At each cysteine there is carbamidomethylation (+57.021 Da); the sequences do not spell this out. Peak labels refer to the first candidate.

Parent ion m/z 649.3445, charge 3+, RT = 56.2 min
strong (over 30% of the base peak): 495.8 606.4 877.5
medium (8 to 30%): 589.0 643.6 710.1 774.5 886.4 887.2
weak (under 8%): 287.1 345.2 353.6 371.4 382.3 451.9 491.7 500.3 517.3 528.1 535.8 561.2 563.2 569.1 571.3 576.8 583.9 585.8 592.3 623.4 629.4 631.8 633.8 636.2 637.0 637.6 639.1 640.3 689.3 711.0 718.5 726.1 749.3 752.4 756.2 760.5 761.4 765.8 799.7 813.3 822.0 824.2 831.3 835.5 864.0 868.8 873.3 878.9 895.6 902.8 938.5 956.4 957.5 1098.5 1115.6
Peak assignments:
b3-NH3: 382.3
y9++: 495.8
y11++: 589.0
y16+++: 606.4
prec-H2O+++: 643.6
y13++: 710.1
y14++: 774.5
b15++: 822.0
b16-H2O++: 877.5
b16++: 886.4
b8-H2O: 938.5
b8: 956.4
b8 isotope: 957.5
b10: 1098.5
Top candidate: ELREELGEAAAAFRVER - 0.99
Modifications: none | Formula: C83H136N26O28 | Cleavages seen: 8 of 16 | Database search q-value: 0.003 | Protein: U8 snoRNA-decapping enzyme (NUDT16, Q96DE0) | Observed mass: 1945.012 Da | Order taken from the database: L2-R3, E5-L6, G7-E8, A11-V15

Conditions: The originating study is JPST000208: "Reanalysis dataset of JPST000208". The origin of the sample is Homo sapiens. Conditions of this sample: material: cultured cells; health: colorectal cancer; mixed cell lines: SW480 (non-metastatic) and SW620 (metastatic). enzyme=trypsin. For these measurements the instrument was LTQ Orbitrap Velos. Fragments were measured at unit resolution, so match them within 0.5 m/z.